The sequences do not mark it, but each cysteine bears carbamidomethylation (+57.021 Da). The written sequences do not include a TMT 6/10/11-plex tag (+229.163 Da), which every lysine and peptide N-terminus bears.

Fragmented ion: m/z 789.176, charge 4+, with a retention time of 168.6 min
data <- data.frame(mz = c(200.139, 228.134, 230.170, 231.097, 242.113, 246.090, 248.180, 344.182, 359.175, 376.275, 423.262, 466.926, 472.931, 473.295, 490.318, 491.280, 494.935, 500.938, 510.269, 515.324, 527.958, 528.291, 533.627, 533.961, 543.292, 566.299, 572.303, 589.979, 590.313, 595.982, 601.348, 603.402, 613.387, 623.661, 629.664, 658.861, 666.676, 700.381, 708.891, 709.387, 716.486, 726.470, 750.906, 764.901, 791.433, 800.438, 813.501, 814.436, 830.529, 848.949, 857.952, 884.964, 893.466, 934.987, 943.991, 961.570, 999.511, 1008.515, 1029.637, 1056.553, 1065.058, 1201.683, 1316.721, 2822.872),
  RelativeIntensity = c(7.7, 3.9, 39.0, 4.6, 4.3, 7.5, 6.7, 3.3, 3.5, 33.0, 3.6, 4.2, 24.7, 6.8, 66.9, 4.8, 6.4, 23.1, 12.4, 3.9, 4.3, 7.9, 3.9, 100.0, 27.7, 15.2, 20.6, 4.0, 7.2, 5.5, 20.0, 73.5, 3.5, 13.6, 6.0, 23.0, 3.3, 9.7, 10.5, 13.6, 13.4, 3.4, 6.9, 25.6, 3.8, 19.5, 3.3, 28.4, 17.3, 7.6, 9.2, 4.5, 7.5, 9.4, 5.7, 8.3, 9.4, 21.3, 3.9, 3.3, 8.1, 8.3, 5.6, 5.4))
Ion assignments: y1 +K = 376.275, y2 +N = 490.318, y3 +L = 603.402, y4 +I = 716.486, y5 +N = 830.529, y6 +M = 961.570, b5^2 = 423.262, b7 +LA = 1029.637, b7^2 = 515.324, b9 +GD = 1201.683, b9^2 = 601.348, b10 +D = 1316.721, b10^2 = 658.861, y2-NH3 = 473.295, y5-NH3 = 813.501, internal TEL = 344.182, internal LMN = 359.175, cleaved tag = 230.170
Putative peptide: RLFAQLAGDDM(+15.99)EVSATELMNILNK
P(correct): 90%
Chemical formula: C131[13C]8H231N33[15N]2O43S2
Calculated mass: 3152.6616 Da
Protein: Calpain small subunit 1 (CAPNS1, P04632)
Organism: Homo sapiens
Measured neutral mass: 3152.675 Da
Stretches of unproven order: R1-Q5, L6-A7, G8-D9, M11-L18

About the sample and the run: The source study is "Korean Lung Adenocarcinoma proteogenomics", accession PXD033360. The sample under study is from Homo sapiens. Cleaved with trypsin. Spectra were recorded on Q Exactive using HCD fragmentation.